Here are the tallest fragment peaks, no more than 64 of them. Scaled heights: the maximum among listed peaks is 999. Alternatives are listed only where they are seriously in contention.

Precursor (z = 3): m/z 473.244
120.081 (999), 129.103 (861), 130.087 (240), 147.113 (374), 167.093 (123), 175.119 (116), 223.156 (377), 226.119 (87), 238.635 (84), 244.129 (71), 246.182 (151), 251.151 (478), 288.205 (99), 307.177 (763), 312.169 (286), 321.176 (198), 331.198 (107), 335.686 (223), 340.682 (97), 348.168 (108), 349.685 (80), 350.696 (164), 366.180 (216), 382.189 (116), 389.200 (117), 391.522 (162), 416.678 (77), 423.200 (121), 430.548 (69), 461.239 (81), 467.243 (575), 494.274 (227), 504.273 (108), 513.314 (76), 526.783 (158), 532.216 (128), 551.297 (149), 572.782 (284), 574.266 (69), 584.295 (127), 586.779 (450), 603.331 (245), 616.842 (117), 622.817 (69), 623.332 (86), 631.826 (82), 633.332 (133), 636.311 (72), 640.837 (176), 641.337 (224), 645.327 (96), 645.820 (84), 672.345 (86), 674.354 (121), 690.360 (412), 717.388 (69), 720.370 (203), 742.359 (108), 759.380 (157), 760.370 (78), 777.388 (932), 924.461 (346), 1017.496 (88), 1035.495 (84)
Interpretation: HLDKFSSYH[Carbamidomethyl]VK
Assignment confidence: 65%
Alternatives: n/a
Matched peaks: immonium F at 120.081; y1-H2O at 129.103; y1-NH3 at 130.087; y1 at 147.113; a2 at 223.156; b4-H2O++ at 238.635; internal DK at 244.129; y2 at 246.182; b2 at 251.151; b5-H2O++ at 312.169; b5++ at 321.176; b3-H2O at 348.168; b3 at 366.180; y6++ at 389.200; parent-H2O+++ at 467.243; b4 at 494.274; y8++ at 526.783; internal SSYH[Carbamidomethyl] at 532.216; y9++ at 584.295; b9++ at 586.779; y4 at 603.331; b5-H2O at 623.332; y10-H2O++ at 631.826; b10++ at 636.311; y10++ at 640.837; b5 at 641.337; y5-H2O at 672.345; y5 at 690.360; y6-H2O at 759.380; y6-NH3 at 760.370; y6 at 777.388; y7 at 924.461

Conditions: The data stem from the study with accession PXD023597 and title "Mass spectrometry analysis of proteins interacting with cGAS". The sample material stems from Homo sapiens. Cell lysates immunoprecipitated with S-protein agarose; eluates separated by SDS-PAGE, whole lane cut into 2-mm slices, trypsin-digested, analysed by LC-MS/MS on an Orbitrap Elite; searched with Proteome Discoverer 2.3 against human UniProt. Conditions of this sample: strain: HEK293A; material: cell lysate immunoprecipitate; extract: S-protein agarose pull-down, SDS-PAGE gel slices, trypsin digest. The proteins were cleaved with trypsin. How were the spectra acquired? On LTQ Orbitrap Elite, using HCD.